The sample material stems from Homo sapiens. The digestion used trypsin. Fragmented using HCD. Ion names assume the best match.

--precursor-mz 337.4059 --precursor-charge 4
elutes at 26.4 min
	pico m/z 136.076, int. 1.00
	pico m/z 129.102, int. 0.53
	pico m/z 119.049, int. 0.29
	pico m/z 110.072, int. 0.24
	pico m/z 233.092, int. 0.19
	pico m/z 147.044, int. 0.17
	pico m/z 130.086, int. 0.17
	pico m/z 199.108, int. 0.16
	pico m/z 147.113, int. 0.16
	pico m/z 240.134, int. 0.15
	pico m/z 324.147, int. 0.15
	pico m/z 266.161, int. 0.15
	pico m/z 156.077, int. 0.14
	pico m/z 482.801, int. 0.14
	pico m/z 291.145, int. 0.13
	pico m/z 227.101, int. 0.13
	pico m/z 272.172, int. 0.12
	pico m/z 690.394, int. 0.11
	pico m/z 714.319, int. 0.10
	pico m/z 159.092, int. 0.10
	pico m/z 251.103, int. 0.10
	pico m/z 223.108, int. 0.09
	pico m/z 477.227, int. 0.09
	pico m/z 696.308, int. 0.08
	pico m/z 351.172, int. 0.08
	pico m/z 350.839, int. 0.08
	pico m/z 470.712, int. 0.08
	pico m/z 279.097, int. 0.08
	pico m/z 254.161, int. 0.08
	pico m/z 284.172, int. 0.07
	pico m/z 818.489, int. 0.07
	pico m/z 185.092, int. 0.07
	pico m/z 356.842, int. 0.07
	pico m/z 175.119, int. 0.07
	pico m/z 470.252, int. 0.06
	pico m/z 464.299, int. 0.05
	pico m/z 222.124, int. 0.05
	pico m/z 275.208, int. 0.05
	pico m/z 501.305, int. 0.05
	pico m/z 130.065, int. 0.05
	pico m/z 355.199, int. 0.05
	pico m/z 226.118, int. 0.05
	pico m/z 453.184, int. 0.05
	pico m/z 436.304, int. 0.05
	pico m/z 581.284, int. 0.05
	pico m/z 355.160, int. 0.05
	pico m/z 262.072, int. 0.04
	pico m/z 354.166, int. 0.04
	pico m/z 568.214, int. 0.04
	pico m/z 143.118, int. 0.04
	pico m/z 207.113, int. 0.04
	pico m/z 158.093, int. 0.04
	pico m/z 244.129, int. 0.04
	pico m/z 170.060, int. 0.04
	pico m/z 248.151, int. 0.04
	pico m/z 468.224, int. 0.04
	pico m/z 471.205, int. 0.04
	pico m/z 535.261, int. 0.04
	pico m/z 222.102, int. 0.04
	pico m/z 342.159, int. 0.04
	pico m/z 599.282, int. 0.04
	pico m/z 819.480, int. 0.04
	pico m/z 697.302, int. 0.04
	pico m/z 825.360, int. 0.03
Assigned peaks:
147.113 y1+ +K
284.172 y2+ +H
470.252 y3+ +W
714.319 y5+ +DE
356.842 y8+++ +PEK
279.097 b2+ +YD
129.102 y1-H2O+
130.086 y1-NH3+
266.161 y2-H2O+
581.284 y4-H2O+
291.145 y4-H2O++
696.308 y5-H2O+
477.227 y7-H2O++
251.103 a2+
355.199 internal PEK
568.214 internal DEWH
110.072 imm. H
136.076 imm. Y
159.092 imm. W
Ranked matches: {"YDPEKDEWHK": "99%"}
PTMs: none | Chemical formula: C61H83N15O20 | Calculated monoisotopic mass: 1345.5939 Da | Intensity explained: 48% | Bond coverage: 5 of 9 | Residues whose order the peaks leave open: Y1-D2, P3-K5, D6-E7